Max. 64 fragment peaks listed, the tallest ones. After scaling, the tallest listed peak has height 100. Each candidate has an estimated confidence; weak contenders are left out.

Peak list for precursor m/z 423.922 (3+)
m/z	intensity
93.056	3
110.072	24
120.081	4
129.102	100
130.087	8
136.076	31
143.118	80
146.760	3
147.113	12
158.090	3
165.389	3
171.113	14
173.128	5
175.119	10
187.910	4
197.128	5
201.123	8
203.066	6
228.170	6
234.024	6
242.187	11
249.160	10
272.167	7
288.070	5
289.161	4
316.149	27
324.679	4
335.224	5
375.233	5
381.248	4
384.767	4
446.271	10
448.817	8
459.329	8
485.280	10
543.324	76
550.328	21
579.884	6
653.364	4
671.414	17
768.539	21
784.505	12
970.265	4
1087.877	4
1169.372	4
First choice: GLSDILKPALSR
Match probability: 0.99
Chemical formula: C56H100N16O17; Calculated monoisotopic mass: 1268.7452 Da; Explained intensity: 50%; Cleavages seen: 7 of 11; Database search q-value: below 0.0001; Measured neutral mass: 1268.744 Da
Ion assignments:
93.056	3	none
110.072	24	none
120.081	4	none
129.102	100	none
130.087	8	none
136.076	31	none
143.118	80	a2
146.760	3	none
147.113	12	none
158.090	3	y1-NH3
165.389	3	none
171.113	14	b2
173.128	5	int(LS-CO)
175.119	10	y1
187.910	4	none
197.128	5	none
201.123	8	int(LS)
203.066	6	int(SD)
228.170	6	none
234.024	6	none
242.187	11	int(LK)
249.160	10	none
272.167	7	y5++
288.070	5	none
289.161	4	none
316.149	27	int(LSD)
324.679	4	none
335.224	5	none
375.233	5	y3
381.248	4	none
384.767	4	none
446.271	10	y4
448.817	8	none
459.329	8	none
485.280	10	none
543.324	76	y5
550.328	21	y10++
579.884	6	none
653.364	4	none
671.414	17	y6
768.539	21	none
784.505	12	y7
970.265	4	none
1087.877	4	none
1169.372	4	none

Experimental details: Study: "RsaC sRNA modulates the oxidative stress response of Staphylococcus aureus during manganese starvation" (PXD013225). The sample analysed here came from Staphylococcus aureus. The study examines how the atypical small RNA RsaC of Staphylococcus aureus controls the oxidative stress response, manganese import and nutritional immunity. Label-free proteomics compared cytoplasmic proteins of tested strains grown for 6 h in BHI or in manganese-depleted (chelex-treated) BHI with or without added MnCl2. Experimental condition: material: cytoplasmic proteins; method: label-free nanoLC-MS/MS. The protein sample was treated with trypsin for digestion.